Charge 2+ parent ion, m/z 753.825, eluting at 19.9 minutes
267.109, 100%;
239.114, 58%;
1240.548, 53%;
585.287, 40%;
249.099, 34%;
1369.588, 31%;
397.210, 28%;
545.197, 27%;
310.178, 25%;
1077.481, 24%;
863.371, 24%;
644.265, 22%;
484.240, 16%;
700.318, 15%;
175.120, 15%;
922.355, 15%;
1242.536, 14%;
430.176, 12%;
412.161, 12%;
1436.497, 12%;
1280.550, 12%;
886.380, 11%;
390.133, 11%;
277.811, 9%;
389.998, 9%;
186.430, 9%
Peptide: HEYDVYDTSSYK
Confidence: 0.99
Chemical formula: C67H91N15O25 | Theoretical neutral mass: 1505.6311 Da | Bond coverage: 10 of 11 | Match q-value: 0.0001 | Measured neutral mass: 1505.635 Da | Order not shown by the fragments: Y11-K12
Peak annotations:
239.114,a2
249.099,b2-H2O
267.109,b2
310.178,y2
397.210,y3
412.161,b3-H2O
430.176,b3
484.240,y4
545.197,b4
585.287,y5
644.265,b5
700.318,y6
863.371,y7
922.355,b7
1077.481,y9
1240.548,y10
1369.588,y11

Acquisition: Recorded for this sample: organism: Plasmodium falciparum; strain: NF54; extract: streptavidin pull-down of biotinylated proteins; method: nanoLC-MS/MS Orbitrap Exploris 480 DDA positive mode. Protease for the digest: trypsin. The data were collected using HCD fragmentation.